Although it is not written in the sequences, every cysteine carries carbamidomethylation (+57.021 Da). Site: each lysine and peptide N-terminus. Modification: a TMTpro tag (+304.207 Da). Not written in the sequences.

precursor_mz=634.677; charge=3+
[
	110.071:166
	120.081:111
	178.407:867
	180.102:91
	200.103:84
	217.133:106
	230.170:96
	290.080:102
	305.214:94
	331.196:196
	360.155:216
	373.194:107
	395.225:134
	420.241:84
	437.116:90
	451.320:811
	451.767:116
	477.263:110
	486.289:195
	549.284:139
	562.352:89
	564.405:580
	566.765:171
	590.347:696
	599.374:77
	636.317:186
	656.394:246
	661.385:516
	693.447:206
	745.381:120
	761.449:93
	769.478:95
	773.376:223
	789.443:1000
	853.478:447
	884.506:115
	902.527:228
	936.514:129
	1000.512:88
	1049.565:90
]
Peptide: DGLAQLM[Oxidation]CELK
Reliability: fairly high
Modified residues: oxidation on M7 | Formula: C69[13C]14H142N16[15N]4O25S2 | Calculated mass: 1901.0248 Da | Bond coverage: 10 of 10 | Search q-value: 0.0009 | Protein: Bifunctional epoxide hydrolase 2 (EPHX2, P34913) | Residues: 134-144 | Species: Homo sapiens | Order taken from the database: none
Assignments: 789.44 = b5, 451.32 = y1, 590.35 = b3, 564.41 = y2, 661.39 = b4, 853.48 = y4, 902.53 = b6, 693.45 = y3, 936.51 = y5-CH4SO, 477.26 = b2, 290.08 = internal CE, 305.21 = intact tag, 761.45 = a5, 437.12 = internal M[Oxidation]CE, 1049.57 = b7, 562.35 = a3, 1000.51 = y5, 200.10 = internal AQ, 420.24 = b1

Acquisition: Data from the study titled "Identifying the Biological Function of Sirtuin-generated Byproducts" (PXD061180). Species of origin: Homo sapiens. The sample: strain: HCT116; material: cell lysate; extract: soluble fraction after 48-58 °C heat gradient; multiplexed treatments: water control, O-acetyl-ADP-ribose, ADP-ribose, nicotinamide, NAD, AMP (1 mM each). The digest was prepared with trypsin. Measured on Orbitrap Fusion Lumos (HCD).